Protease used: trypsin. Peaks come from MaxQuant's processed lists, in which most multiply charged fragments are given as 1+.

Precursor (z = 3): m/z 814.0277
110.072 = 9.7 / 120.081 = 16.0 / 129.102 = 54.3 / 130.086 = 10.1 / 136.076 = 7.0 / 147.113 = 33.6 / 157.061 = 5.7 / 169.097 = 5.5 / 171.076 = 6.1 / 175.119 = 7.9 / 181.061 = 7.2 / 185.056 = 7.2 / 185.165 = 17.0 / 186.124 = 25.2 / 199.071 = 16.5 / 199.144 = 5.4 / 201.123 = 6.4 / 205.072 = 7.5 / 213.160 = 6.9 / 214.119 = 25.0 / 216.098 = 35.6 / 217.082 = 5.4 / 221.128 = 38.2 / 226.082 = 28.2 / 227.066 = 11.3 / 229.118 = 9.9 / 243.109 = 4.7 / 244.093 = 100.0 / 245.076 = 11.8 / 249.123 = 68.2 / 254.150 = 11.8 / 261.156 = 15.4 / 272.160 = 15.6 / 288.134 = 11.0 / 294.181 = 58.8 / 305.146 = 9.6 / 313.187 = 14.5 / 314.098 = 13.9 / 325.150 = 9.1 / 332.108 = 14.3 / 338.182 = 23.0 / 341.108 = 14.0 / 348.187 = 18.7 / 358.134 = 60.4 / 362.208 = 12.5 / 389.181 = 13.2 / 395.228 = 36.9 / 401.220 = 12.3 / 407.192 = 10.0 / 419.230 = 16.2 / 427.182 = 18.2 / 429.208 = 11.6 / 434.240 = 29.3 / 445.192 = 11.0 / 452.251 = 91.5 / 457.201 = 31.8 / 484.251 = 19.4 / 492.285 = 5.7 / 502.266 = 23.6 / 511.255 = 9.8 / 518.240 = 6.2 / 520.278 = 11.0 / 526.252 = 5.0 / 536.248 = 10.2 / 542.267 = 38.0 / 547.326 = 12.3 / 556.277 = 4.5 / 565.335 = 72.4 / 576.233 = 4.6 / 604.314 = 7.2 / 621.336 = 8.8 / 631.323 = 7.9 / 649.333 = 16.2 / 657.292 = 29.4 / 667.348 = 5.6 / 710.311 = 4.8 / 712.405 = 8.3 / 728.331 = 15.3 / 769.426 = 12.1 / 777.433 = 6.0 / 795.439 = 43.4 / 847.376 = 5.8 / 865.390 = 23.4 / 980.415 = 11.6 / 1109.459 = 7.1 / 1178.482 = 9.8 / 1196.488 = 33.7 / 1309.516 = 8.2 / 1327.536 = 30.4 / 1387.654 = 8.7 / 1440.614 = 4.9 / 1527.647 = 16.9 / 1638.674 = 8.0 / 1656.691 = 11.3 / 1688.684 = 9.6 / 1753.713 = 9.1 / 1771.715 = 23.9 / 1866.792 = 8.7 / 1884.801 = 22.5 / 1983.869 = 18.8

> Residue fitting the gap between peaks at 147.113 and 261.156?
The interval measures 114.043 and matches asparagine (N), residue mass 114.043.

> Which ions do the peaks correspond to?
y1 at 147.113, y2 at 261.156, y3 at 348.187, y5 at 542.267, y6 at 657.292, y7 at 728.331, y8 at 865.390, y9 at 980.415, y10 at 1109.459, y11 at 1196.488, y12 at 1327.536, y13 at 1440.614, y14 at 1527.647, y15 at 1656.691, y16 at 1771.715, y17 at 1884.801, y18 at 1983.869, b2 at 244.093, b3 at 358.134, b4 at 457.201, b5 at 556.277, y1-H2O at 129.102, y1-NH3 at 130.086, y8-H2O at 847.376, y11-H2O at 1178.482, y12-H2O at 1309.516, y15-H2O at 1638.674, y16-H2O at 1753.713, y17-H2O at 1866.792, b2-H2O at 226.082, b2-NH3 at 227.066, b3-NH3 at 341.108, a2 at 216.098, a4 at 429.208, NVV internal at 313.187, DES-H2O internal at 314.098, DES internal at 332.108, IDES internal at 445.192, imm H at 110.072

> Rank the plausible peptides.
NENVVIDESLMSEDHAN[Deamidated]GHSNK
ID confidence: secure
Not ruled out: nothing close

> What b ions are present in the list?
b2, b3, b4 and b5.

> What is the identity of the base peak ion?
The peak at m/z 244.093 is the ion b2, which here means the first 2 residues (NE), charge 1+.

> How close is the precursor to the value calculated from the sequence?
Calculation gives m/z 814.0276, hence an error of +0.2 ppm.

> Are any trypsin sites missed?
There are none.